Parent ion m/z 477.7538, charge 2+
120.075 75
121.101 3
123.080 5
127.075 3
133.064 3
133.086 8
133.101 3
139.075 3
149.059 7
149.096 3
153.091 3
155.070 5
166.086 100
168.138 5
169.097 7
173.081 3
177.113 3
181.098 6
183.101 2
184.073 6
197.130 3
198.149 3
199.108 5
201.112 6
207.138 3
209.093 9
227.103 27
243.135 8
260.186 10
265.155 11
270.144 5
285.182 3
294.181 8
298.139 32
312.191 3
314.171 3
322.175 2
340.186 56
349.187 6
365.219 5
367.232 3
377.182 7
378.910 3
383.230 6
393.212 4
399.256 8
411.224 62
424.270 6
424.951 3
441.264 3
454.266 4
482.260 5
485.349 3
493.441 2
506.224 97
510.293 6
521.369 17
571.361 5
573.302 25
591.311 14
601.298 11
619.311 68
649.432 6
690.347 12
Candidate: (pyro)-QPAPELAVF [65%]; or TFQELAVF [35%]
More than one sequence is compatible with the scan.
Neutral mass: 953.493 Da
Fragment annotation (top candidate):
166.086,y1
265.155,y2
209.093,b2
377.182,b4
506.224,b5
619.311,b6
690.347,b7
601.298,b6-H2O
181.098,a2
349.187,a4
591.311,a6
298.139,internal APE
314.171,internal ELA
322.175,internal PEL-H2O
340.186,internal PEL
411.224,internal APEL
510.293,internal PELAV

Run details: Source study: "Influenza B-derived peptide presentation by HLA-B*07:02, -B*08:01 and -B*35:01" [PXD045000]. The sample was taken from Homo sapiens. Sample conditions: strain: C1R.B*35:01; material: B-lymphoblastoid cells; genotype: transfected with HLA-B*35:01; treatment: uninfected; extract: HLA class I peptides immunopurified with W6/32 antibody; fraction: pool 5. Digestion: none; peptides measured without protease treatment. MS instrument: Q Exactive.